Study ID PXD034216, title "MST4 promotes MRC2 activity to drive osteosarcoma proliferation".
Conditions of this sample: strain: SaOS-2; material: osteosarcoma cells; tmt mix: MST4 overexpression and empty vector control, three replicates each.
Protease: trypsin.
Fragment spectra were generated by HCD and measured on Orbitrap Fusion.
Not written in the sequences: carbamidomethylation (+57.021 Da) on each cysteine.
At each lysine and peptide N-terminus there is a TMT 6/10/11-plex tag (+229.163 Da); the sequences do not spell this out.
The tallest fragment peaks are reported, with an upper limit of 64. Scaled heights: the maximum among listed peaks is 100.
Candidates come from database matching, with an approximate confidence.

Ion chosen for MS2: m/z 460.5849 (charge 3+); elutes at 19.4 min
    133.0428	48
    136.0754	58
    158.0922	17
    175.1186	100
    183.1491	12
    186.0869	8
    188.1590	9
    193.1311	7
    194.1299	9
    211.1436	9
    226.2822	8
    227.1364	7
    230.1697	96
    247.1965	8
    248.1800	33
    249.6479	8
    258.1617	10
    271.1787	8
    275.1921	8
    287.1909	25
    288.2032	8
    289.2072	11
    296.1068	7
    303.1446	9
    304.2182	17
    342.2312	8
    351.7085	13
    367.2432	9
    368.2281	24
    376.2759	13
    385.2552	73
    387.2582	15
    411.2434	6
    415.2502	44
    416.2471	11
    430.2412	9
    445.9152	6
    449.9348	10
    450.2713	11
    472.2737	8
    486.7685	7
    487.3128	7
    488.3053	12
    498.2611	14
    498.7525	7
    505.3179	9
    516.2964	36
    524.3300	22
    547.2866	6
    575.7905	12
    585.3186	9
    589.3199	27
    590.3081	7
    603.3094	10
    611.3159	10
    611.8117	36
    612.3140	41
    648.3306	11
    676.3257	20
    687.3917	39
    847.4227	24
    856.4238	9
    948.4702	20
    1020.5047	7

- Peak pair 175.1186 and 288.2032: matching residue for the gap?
  Observed 113.0846, residue mass 113.0841, matched to leucine or isoleucine (L/I).

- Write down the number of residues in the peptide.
  The peptide has 9 residues.

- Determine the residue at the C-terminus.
  It is arginine (R).

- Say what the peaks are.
  - y1, 175.1186
- y2, 288.2032
- y3, 385.2552
- y3^2+, 193.1311
- y4^2+, 271.1787
- y8^2+, 547.2866
- b1, 287.1909
- b2, 415.2502
- b3, 516.2964
- b4, 676.3257
- b8^2+, 603.3094
- y1-NH3, 158.0922
- y3-H2O, 367.2432
- y3-NH3, 368.2281
- y4-NH3, 524.3300
- y5-NH3, 687.3917
- y6-NH3, 847.4227
- y7-NH3, 948.4702
- a2, 387.2582
- a3, 488.3053
- a4, 648.3306
- int PL-CO, 183.1491
- int PL, 211.1436
- C(cam) immonium, 133.0428
- Y immonium, 136.0754
- tag ion, 230.1697

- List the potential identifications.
  GQTCYRPLR (0.99)

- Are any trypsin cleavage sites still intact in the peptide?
  Missed cleavages: none.